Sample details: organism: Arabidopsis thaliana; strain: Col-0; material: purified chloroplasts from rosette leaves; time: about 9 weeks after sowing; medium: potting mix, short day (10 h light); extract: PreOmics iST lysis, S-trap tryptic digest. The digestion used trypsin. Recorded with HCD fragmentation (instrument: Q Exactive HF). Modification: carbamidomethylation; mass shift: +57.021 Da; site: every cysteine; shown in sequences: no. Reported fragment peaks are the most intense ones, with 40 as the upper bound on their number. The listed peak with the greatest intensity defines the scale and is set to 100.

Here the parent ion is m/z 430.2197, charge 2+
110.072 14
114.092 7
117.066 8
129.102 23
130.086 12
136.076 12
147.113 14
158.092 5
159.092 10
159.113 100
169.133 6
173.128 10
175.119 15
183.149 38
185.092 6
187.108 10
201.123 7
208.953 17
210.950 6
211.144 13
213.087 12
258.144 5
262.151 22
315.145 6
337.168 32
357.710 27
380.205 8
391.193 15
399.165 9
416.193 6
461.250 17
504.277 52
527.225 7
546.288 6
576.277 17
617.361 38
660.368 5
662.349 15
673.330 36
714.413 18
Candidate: SVPDWQK (confidence 95%)
Mods: none | Molecular formula: C39H58N10O12 | Theoretical neutral mass: 858.4236 Da | Explained intensity: 42% | Bond coverage: 4 of 6 | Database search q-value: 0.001
Fragment annotation: 129.102 (y1-H2O) | 130.086 (y1-NH3) | 147.113 (y1) | 159.092 (Imm-W) | 159.113 (a2) | 187.108 (b2) | 258.144 (y2-NH3) | 337.168 (y5 2+) | 399.165 (internal PDW) | 461.250 (y3) | 527.225 (internal PDWQ) | 576.277 (y4) | 673.330 (y5)